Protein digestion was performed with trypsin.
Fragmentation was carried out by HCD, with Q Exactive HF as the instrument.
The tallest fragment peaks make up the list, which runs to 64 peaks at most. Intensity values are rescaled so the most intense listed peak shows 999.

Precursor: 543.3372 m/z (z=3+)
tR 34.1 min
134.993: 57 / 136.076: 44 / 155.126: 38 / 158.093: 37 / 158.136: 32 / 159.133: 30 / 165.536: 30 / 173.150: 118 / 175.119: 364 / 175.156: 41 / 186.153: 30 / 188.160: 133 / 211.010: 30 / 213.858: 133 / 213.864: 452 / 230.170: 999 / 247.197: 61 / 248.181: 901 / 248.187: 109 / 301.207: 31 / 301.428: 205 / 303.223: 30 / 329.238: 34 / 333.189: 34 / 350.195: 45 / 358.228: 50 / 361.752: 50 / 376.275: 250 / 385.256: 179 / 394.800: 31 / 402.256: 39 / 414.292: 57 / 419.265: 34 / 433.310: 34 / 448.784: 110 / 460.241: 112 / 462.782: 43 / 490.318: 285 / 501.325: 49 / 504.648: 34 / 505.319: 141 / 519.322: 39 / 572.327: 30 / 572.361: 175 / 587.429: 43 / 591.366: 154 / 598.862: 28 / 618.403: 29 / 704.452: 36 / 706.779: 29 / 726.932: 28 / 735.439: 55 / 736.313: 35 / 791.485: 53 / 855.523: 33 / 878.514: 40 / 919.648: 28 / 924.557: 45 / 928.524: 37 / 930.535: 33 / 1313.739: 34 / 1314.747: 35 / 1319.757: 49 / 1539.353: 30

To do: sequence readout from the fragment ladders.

The 3+ precursor ion, m/z 543.3372, has neutral mass 1626.990 Da.

y series | from C-terminus | start H2O + H+ (19.018):
y1 376.275: +357.257 = K(+229.16)
y(n) 490.318: +114.043 = possibly N, or G + G
y(n) 591.366: +101.048 = T
y(n) 704.452: +113.086 = L/I
y(n) 791.485: +87.033 = S
y(n) 878.514: +87.029 = S
Between the last y ion and the whole peptide (MH+): 749.48 = a gap (could be K(+229.16) + Y, after taking off the terminal +229.16, in either order)

Reading from the N-terminal end, the b series starts at a proton (1.007):
b1 587.429: +586.422 = K(+229.16) with the terminal +229.16
b(n) 924.557: +337.128 = a stretch that the mass alone does not identify

Joining the ladders at b 587.429 and y 878.514: 163.06 = Y

So far the sequence reads (tmt)-K(tmt)YSSLT[114.043]K(tmt), with masses in place of the unread parts. Each L may be isoleucine.

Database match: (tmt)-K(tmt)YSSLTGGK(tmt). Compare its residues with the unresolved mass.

GG weighs 114.043, for the gap of 114.043.
Calculated mass 1626.991 Da; observed 1626.990 Da.

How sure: 0.99
What each peak is: 230.170 -> tag ion | 490.318 -> y3 | 376.275 -> y1 | 591.366 -> y4 | 791.485 -> y6 | 924.557 -> b4 | 136.076 -> immonium Y | 587.429 -> b1 | 462.782 -> b4^2 | 878.514 -> y7 | 519.322 -> b5^2 | 704.452 -> y5 | 419.265 -> b3^2